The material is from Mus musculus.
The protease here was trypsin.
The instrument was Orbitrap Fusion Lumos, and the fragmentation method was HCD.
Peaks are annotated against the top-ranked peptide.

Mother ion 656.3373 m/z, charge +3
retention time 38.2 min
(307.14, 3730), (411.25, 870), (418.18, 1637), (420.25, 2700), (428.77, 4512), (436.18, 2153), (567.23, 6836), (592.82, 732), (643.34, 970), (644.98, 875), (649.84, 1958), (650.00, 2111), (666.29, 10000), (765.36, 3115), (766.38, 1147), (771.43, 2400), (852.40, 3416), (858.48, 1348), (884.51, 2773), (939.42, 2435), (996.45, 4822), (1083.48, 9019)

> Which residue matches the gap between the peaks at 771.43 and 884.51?
The gap comes to 113.08. The residue that fits is leucine or isoleucine (L/I), residue mass 113.08.

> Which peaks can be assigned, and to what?
307.14  y2+
436.18  y3+
567.23  y4+
666.29  y5+
765.36  y6+
852.40  y7+
939.42  y8+
996.45  y9+
1083.48  y10+
771.43  b7+
884.51  b8+
418.18  y3-H2O+
592.82  b12-H2O++

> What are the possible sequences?
KLKETNGLSGSSVVMEC(cam)K
Confidence in the match: firm

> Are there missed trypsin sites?
The enzyme failed to cut after K1 and K3, giving a count of 2.

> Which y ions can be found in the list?
y2, y3, y4, y5, y6, y7, y8, y9 and y10.

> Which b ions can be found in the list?
b7 and b8.

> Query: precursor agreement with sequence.
+1.9 ppm, based on a calculated m/z of 656.3361.